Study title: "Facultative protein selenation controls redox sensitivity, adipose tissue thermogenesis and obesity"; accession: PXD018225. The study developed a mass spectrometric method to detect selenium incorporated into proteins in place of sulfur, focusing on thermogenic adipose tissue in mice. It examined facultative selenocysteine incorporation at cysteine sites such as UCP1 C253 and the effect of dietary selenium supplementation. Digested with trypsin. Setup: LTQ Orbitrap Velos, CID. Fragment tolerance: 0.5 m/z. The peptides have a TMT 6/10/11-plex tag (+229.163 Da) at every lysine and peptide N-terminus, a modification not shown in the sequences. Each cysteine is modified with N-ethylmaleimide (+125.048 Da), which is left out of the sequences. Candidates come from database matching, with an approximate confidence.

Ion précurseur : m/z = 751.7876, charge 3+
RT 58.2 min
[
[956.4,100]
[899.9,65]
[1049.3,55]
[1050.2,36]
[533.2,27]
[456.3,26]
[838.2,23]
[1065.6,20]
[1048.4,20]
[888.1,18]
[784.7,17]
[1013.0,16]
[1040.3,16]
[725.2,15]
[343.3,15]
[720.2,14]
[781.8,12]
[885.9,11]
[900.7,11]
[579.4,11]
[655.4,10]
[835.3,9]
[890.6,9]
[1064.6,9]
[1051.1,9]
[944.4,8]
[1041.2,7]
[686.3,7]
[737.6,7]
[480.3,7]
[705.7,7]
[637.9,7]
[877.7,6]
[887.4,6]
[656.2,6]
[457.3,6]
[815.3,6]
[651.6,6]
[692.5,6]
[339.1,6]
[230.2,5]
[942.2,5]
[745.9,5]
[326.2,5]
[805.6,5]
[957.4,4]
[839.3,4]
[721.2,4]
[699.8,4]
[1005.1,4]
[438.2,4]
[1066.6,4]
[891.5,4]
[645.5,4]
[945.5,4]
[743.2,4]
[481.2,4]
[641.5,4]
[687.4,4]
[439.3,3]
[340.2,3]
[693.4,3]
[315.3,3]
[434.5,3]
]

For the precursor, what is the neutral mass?
2252.341 Da, obtained as 3 × (m/z − 1.00728).

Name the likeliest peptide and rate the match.
LHVLLFKEETEIPAR
How sure: 99%
Competing matches: nothing close

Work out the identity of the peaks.
- 315.3: a1
- 326.2: y3-NH3
- 343.3: y3 or b1
- 456.3: y4
- 457.3: y4 13C
- 480.3: b2
- 579.4: b3
- 651.6: y9(2+)
- 655.4: b7(2+)
- 686.3: y6
- 687.4: y6 13C
- 692.5: b4
- 693.4: b4 13C
- 720.2: b8(2+)
- 725.2: y10(2+)
- 781.8: y11(2+)
- 784.7: b9(2+)
- 805.6: b5
- 815.3: y7
- 835.3: b10(2+)
- 838.2: y12(2+)
- 890.6: b11-H2O(2+)
- 899.9: b11(2+)
- 944.4: y8
- 945.5: y8 13C
- 956.4: y14(2+) or b12(2+)
- 1040.3: b14(2+)

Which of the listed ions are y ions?
y4, y6, y7, y8, y9, y10, y11 and y12.

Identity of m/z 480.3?
That peak, m/z 480.3, is b2: the first 2 residues (LH), charge 1+.

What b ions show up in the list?
b2, b3, b4, b5, b7, b8, b9, b10, b11 and b14.

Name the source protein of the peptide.
Caveolae-associated protein 3 (Cavin3, Q91VJ2), residues 122 to 136.